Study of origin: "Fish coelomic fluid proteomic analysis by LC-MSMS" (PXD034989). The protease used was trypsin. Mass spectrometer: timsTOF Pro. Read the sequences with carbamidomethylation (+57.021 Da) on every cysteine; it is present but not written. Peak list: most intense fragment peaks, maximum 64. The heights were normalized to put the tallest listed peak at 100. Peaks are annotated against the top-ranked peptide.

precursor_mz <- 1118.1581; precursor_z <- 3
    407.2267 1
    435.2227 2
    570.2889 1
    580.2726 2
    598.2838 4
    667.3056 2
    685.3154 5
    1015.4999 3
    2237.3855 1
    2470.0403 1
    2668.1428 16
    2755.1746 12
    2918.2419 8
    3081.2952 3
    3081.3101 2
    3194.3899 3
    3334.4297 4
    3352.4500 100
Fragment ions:
mz,ion
1015.4999,y9
2470.0403,y22
2668.1428,y24 +PT
2755.1746,y25 +S
2918.2419,y26 +Y
3081.3101,y27 +Y
3194.3899,y28 +L
435.2227,b4
598.2838,b5 +Y
685.3154,b6 +S
580.2726,b5-H2O
667.3056,b6-H2O
407.2267,a4
570.2889,a5
3352.4500,precursor
Proposed sequence: ASLYYSPTGDADTSVDCEIYEPEAAENEKK, toss-up, 60%